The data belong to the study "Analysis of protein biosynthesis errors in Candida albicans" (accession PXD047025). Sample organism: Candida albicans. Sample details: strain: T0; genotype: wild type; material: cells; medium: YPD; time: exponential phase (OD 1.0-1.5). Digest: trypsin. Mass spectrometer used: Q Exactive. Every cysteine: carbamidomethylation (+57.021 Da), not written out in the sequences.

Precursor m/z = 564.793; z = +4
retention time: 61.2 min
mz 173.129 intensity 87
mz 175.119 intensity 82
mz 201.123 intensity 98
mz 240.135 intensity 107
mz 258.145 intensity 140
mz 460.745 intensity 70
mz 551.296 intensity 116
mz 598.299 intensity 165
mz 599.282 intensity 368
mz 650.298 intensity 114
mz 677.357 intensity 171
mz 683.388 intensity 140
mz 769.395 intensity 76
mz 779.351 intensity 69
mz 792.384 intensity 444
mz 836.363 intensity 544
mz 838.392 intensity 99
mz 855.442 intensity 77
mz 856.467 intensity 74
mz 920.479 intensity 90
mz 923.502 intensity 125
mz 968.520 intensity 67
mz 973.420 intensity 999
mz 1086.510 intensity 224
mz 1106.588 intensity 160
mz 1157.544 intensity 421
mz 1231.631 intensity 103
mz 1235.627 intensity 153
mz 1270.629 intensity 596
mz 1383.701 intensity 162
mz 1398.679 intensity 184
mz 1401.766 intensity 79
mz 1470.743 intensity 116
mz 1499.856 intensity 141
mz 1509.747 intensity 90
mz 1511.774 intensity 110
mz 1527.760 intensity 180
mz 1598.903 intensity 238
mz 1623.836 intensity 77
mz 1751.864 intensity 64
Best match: QPKFDLGSLLALHGEGSTEEK
Conf.: secure
Next best: none close
Chemical formula: C99H158N26O34 | Calculated mass: 2255.1434 Da | Share of listed intensity explained: 63% | Bonds covered: 10 of 20 | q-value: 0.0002 | Source protein: Small ribosomal subunit protein eS1 (RPS1, P40910) | Residues: 220-240 | Protein's organism: Candida albicans | Measured neutral mass: 2255.143 Da
Annotation:
  650.298 y6
  779.351 y7 +E
  836.363 y8 +G
  973.420 y9 +H
  1086.510 y10 +L
  1157.544 y11 +A
  1270.629 y12 +L
  1383.701 y13 +L
  1470.743 y14 +S
  1527.760 y15 +G
  258.145 y2-H2O
  1509.747 y15-H2O
  1623.836 y16-NH3
  598.299 b5-H2O
  599.282 b5-NH3
  769.395 b7-NH3
  855.442 b8-H2O
  968.520 b9-H2O
  173.129 SL-CO internal
  201.123 SL internal